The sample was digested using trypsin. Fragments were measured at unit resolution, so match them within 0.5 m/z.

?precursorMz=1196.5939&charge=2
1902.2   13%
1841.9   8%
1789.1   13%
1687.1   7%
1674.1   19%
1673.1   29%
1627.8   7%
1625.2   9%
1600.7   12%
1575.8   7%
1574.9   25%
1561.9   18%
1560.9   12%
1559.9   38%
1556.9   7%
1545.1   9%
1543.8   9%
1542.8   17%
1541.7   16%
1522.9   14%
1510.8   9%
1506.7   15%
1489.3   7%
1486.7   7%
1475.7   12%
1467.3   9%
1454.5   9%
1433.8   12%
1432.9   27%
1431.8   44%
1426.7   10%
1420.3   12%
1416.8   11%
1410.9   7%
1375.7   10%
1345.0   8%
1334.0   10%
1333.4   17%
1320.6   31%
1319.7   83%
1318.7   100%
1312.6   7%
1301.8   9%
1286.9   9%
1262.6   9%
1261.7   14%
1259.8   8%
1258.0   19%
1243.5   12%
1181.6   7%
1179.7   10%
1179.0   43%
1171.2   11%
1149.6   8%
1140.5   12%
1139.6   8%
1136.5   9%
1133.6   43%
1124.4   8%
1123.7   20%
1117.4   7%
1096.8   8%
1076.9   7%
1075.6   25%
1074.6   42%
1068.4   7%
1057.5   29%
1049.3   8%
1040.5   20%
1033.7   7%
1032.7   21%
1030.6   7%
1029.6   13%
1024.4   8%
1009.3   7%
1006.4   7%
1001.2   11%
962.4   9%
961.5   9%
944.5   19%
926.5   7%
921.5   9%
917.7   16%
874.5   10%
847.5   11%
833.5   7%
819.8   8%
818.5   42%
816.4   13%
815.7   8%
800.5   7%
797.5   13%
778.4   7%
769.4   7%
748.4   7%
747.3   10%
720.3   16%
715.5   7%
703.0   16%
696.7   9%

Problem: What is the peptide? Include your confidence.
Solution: NYNVNDIQIGQTDVAGNSSGVVK (0.99)

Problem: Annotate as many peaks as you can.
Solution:
mz,ion
747.3,y8
818.5,y9
917.7,y10
1032.7,y11
1133.6,y12
1261.7,y13
1318.7,y14
1431.8,y15
1559.9,y16
1673.1,y17
1902.2,y19
1001.2,y20++
1139.6,y22++
720.3,b6
833.5,b7
961.5,b8
1074.6,b9
1259.8,b11
1475.7,b13
1574.9,b14
800.5,y9-H2O
1542.8,y16-NH3
816.4,b7-NH3
944.5,b8-NH3
1057.5,b9-NH3
1556.9,b14-H2O
1627.8,b15-H2O
1033.7,y11 13C
1075.6,b9 13C
1262.6,y13 13C
1319.7,y14 13C
1432.9,y15 13C
1543.8,y16-NH3 13C
1560.9,y16 13C
1575.8,b14 13C
1674.1,y17 13C

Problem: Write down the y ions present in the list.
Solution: y8, y9, y10, y11, y12, y13, y14, y15, y16, y17, y19, y20 and y22.

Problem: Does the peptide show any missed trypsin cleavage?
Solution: Zero.

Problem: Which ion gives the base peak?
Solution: m/z 1318.7 is assigned as y14, that is, the last 14 residues (GQTDVAGNSSGVVK), charge 1+.

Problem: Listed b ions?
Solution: b6, b7, b8, b9, b11, b13 and b14.